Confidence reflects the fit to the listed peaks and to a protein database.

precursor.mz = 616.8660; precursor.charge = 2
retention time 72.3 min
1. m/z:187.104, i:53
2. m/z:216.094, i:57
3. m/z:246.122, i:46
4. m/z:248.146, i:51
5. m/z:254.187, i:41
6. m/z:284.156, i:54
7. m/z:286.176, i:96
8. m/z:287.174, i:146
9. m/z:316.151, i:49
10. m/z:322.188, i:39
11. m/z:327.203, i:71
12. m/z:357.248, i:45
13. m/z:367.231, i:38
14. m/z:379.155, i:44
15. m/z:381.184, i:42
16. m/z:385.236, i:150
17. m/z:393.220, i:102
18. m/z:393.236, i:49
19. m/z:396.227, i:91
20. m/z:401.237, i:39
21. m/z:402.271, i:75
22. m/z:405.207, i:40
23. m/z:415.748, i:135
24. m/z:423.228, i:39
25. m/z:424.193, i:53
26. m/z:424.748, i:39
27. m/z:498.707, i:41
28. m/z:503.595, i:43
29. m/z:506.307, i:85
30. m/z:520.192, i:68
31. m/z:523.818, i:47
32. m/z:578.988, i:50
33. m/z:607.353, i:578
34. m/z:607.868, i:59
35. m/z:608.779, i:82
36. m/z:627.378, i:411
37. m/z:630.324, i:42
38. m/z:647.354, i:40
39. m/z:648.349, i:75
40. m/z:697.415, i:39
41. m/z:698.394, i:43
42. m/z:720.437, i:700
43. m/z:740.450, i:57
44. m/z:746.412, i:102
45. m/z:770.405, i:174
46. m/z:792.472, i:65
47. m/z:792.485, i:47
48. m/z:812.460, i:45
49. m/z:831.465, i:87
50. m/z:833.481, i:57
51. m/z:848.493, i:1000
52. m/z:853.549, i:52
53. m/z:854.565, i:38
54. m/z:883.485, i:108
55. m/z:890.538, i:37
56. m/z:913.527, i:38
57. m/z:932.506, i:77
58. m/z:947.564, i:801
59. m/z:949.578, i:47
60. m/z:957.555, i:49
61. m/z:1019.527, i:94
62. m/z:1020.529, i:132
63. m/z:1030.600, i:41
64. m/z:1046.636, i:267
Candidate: SVVVQLTLAFR
Estimated probability: 99%
PTMs: none
Elemental formula: C57H97N15O15
Share of listed intensity explained: 59%
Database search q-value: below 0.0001
Protein match: Mucin-1 (MUC1, P15941)
Residues: 1098-1108
Taxon: Homo sapiens
Observed mass: 1231.717 Da
Peptide ends: one end was not made by the enzyme
Assignments:
1. m/z:187.104, i:53, annotation:b2
2. m/z:216.094, i:57, annotation:unknown
3. m/z:246.122, i:46, annotation:unknown
4. m/z:248.146, i:51, annotation:unknown
5. m/z:254.187, i:41, annotation:unknown
6. m/z:284.156, i:54, annotation:unknown
7. m/z:286.176, i:96, annotation:b3
8. m/z:287.174, i:146, annotation:unknown
9. m/z:316.151, i:49, annotation:unknown
10. m/z:322.188, i:39, annotation:y2
11. m/z:327.203, i:71, annotation:internal VVQ
12. m/z:357.248, i:45, annotation:a4
13. m/z:367.231, i:38, annotation:b4-H2O
14. m/z:379.155, i:44, annotation:unknown
15. m/z:381.184, i:42, annotation:unknown
16. m/z:385.236, i:150, annotation:b4
17. m/z:393.220, i:102, annotation:y3
18. m/z:393.236, i:49, annotation:unknown
19. m/z:396.227, i:91, annotation:unknown
20. m/z:401.237, i:39, annotation:unknown
21. m/z:402.271, i:75, annotation:unknown
22. m/z:405.207, i:40, annotation:unknown
23. m/z:415.748, i:135, annotation:y7-H2O^2
24. m/z:423.228, i:39, annotation:unknown
25. m/z:424.193, i:53, annotation:unknown
26. m/z:424.748, i:39, annotation:y7^2
27. m/z:498.707, i:41, annotation:unknown
28. m/z:503.595, i:43, annotation:unknown
29. m/z:506.307, i:85, annotation:y4
30. m/z:520.192, i:68, annotation:unknown
31. m/z:523.818, i:47, annotation:y9^2
32. m/z:578.988, i:50, annotation:unknown
33. m/z:607.353, i:578, annotation:y5
34. m/z:607.868, i:59, annotation:precursor-H2O^2
35. m/z:608.779, i:82, annotation:unknown
36. m/z:627.378, i:411, annotation:unknown
37. m/z:630.324, i:42, annotation:unknown
38. m/z:647.354, i:40, annotation:unknown
39. m/z:648.349, i:75, annotation:unknown
40. m/z:697.415, i:39, annotation:unknown
41. m/z:698.394, i:43, annotation:unknown
42. m/z:720.437, i:700, annotation:y6
43. m/z:740.450, i:57, annotation:unknown
44. m/z:746.412, i:102, annotation:unknown
45. m/z:770.405, i:174, annotation:unknown
46. m/z:792.472, i:65, annotation:unknown
47. m/z:792.485, i:47, annotation:unknown
48. m/z:812.460, i:45, annotation:unknown
49. m/z:831.465, i:87, annotation:y7-NH3
50. m/z:833.481, i:57, annotation:unknown
51. m/z:848.493, i:1000, annotation:y7
52. m/z:853.549, i:52, annotation:unknown
53. m/z:854.565, i:38, annotation:unknown
54. m/z:883.485, i:108, annotation:unknown
55. m/z:890.538, i:37, annotation:unknown
56. m/z:913.527, i:38, annotation:unknown
57. m/z:932.506, i:77, annotation:unknown
58. m/z:947.564, i:801, annotation:y8
59. m/z:949.578, i:47, annotation:unknown
60. m/z:957.555, i:49, annotation:unknown
61. m/z:1019.527, i:94, annotation:unknown
62. m/z:1020.529, i:132, annotation:unknown
63. m/z:1030.600, i:41, annotation:unknown
64. m/z:1046.636, i:267, annotation:y9

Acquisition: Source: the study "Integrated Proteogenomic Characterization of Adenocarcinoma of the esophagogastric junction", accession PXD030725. This one is from Homo sapiens. Experimental condition: material: esophagogastric junction tissue. Digested with trypsin. Note that the instrument was autoflex.